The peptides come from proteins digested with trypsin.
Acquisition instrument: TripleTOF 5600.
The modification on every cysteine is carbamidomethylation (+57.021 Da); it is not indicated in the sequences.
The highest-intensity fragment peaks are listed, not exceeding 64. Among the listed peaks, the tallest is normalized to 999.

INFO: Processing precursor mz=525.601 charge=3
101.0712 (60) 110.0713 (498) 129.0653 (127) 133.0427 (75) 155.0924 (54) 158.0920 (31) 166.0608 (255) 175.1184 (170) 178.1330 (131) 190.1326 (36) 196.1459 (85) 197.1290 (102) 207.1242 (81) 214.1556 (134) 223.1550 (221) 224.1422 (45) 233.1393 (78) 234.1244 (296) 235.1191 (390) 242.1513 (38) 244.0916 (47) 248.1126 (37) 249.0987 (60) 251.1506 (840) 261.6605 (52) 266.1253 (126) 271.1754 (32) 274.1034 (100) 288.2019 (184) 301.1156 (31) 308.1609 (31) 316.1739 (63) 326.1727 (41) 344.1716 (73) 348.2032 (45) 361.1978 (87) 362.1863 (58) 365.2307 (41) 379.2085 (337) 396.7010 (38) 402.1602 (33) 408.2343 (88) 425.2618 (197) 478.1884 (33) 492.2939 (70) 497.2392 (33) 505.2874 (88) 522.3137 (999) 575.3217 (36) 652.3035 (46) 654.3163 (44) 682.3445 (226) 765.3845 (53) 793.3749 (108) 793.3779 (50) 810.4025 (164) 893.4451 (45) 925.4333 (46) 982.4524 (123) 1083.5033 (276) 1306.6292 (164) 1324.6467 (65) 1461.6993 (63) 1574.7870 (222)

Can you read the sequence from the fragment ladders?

Precursor: m/z 525.601; charge: 3+; neutral mass: 1573.781 Da.

y series, read from the C-terminus, starting from water plus a proton (19.018):
y1 175.1184: +156.1006 = R
y2 288.2019: +113.0835 = L/I
y3 425.2618: +137.0599 = H
y4 522.3137: +97.0519 = P
y5 682.3445: +160.0308 = C(+57.02)
y6 810.4025: +128.0580 = Q
y7 925.4333: +115.0308 = D
y8 982.4524: +57.0191 = G
y9 1083.5033: +101.0509 = T
y11 1324.6467: +241.1434 = a gap (could be L/I + Q, in either order)
y12 1461.6993: +137.0526 = H
What remains between the final y ion and the whole peptide (MH+)? 113.09 = L/I

The b series goes from the N-terminus, and its starting value is a proton (1.007):
b2 251.1506: +250.1433 = a gap (could be H + L/I, in either order)
b3 379.2085: +128.0579 = Q
b4 492.2939: +113.0854 = L/I
b ion 765.3845: +273.0906 = a gap, not read here
b ion 893.4451: +128.0606 = Q

For the matched peptide, LHQITGDQCPHLR, the calculated mass is 1573.778 Da. Telling L from I takes more than these masses.

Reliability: 99%
Peaks accounted for: immonium Q at 101.0712; immonium H at 110.0713; immonium C(cam) at 133.0427; y(1)-17 at 158.0920; y(1) at 175.1184; internal PH-28 at 207.1242; internal QI-28 at 214.1556; a(2) at 223.1550; b(2)-18 at 233.1393; internal PH at 235.1191; internal QI at 242.1513; internal DQ at 244.0916; b(2) at 251.1506; y(4)^2 at 261.6605; internal HQ at 266.1253; y(2)-17 at 271.1754; internal TGD at 274.1034; y(2) at 288.2019; internal GDQ at 301.1156; internal PHL at 348.2032; b(3)-18 at 361.1978; b(3)-17 at 362.1863; b(3) at 379.2085; internal TGDQ at 402.1602; y(3)-17 at 408.2343; y(3) at 425.2618; b(4) at 492.2939; y(4)-17 at 505.2874; y(4) at 522.3137; y(11)-17^2 at 654.3163; y(5) at 682.3445; b(7) at 765.3845; y(6)-17 at 793.3779; y(6) at 810.4025; b(8) at 893.4451; y(7) at 925.4333; y(8) at 982.4524; y(9) at 1083.5033; y(11)-18 at 1306.6292; y(11) at 1324.6467; y(12) at 1461.6993; precursor at 1574.7870